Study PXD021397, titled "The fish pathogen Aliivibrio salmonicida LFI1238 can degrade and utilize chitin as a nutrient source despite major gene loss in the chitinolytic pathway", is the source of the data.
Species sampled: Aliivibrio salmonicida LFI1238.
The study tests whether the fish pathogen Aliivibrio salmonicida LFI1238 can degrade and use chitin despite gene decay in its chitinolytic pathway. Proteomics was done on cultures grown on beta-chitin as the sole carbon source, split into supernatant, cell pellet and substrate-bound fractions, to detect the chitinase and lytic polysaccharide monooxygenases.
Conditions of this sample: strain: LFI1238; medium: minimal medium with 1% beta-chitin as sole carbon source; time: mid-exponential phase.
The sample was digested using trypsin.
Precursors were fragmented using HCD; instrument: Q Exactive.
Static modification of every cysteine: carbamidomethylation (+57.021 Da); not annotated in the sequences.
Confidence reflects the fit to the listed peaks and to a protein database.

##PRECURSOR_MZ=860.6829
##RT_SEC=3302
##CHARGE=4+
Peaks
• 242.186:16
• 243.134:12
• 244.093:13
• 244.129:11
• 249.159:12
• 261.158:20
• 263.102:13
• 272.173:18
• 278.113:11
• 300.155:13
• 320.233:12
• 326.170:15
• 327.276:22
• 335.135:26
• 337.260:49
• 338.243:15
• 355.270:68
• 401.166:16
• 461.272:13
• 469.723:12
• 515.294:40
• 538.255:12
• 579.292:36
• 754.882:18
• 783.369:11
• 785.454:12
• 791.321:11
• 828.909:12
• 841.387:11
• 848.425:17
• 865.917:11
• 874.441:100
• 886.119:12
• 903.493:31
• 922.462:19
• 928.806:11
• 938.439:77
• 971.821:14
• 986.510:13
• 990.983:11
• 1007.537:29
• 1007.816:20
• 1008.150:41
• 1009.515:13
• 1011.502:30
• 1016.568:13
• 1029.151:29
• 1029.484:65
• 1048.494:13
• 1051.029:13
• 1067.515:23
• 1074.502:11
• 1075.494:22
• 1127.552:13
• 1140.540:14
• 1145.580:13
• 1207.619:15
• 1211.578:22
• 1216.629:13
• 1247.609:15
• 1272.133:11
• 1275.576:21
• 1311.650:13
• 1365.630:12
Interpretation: KLLPSSEFNEAKDFIAQFVAEHPFDSVAM[Oxidation]R
Confidence in the match: good
Modified residues: oxidation on M29; Elemental formula: C156H235N39O47S; Theoretical neutral mass: 3438.6918 Da; Precursor mass error: +3.1 ppm; Bonds covered: 11 of 29; Protein match: Exported protein (VSAL_I1060, B6EIV1); Organism: Aliivibrio salmonicida; Precursor neutral mass: 3438.702 Da
Assignments: 874.441 is y8-CH4SO; 938.439 is y8; 355.270 is b3; 1029.484 is y27^3+ isotope; 337.260 is b3-H2O; 515.294 is y5-CH4SO; 579.292 is y5; 1011.502 is y9-CH4SO; 1029.151 is y27^3+; 327.276 is a3; 1211.578 is y11-CH4SO; 1075.494 is y9; 1275.576 is y11; 401.166 is PSSE internal; 242.186 is b2; 338.243 is b3-NH3; 1140.540 is y10-CH4SO; 300.155 is VAE internal; 1048.494 is y18^2+; 1216.629 is b11; 1145.580 is b10; 538.255 is y9^2+; 469.723 is y8^2+; 841.387 is y7; 990.983 is y17^2+